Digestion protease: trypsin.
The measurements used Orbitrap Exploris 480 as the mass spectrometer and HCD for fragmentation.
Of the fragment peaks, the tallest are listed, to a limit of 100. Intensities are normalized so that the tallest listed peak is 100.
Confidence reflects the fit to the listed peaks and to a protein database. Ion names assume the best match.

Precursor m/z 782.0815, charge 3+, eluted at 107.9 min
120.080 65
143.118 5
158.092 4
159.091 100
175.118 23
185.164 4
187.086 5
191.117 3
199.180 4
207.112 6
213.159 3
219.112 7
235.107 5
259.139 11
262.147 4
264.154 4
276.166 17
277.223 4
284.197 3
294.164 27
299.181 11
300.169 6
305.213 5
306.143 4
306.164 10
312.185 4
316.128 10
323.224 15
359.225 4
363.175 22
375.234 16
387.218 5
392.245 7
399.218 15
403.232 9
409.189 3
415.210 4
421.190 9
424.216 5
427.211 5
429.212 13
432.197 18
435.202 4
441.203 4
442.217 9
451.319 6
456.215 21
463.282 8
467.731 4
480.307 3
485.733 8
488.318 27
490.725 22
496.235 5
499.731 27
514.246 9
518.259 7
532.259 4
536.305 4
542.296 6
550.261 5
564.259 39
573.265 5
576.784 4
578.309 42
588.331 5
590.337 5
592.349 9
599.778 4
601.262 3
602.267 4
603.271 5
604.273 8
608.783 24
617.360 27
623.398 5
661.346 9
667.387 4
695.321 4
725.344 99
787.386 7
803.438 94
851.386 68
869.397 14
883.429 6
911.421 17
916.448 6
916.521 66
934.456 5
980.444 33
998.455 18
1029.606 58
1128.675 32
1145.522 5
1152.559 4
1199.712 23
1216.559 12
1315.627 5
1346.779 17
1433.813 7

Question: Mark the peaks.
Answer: 175.118 = y1, 276.166 = y2, 375.234 = y3, 488.318 = y4, 617.360 = y5, 803.438 = y6, 916.521 = y7, 1029.606 = y8, 1128.675 = y9, 1199.712 = y10, 1346.779 = y11, 1433.813 = y12, 392.245 = b1, 463.282 = b2, 578.309 = b3, 725.344 = b4, 911.421 = b5, 998.455 = b6, 1145.522 = b7, 1216.559 = b8, 1315.627 = b9, 158.092 = y1-NH3, 259.139 = y2-NH3, 661.346 = b4-CH4SO, 934.456 = b6-CH4SO, 980.444 = b6-H2O, 1152.559 = b8-CH4SO, 883.429 = a5, 185.164 = internal VL-CO, 191.117 = internal FA-CO, 207.112 = internal SF-CO, 213.159 = internal VL, 219.112 = internal FA, 235.107 = internal SF, 284.197 = internal AVL, 300.169 = internal LW, 306.143 = internal SFA, 316.128 = internal WE, 429.212 = internal LWE, 542.296 = internal LLWE, 120.080 = immonium F, 159.091 = immonium W, 305.213 = intact tag

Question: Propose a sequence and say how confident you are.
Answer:
* [TMTpro]-SADM[Oxidation]WSFAVLLWELVTR: high, 99%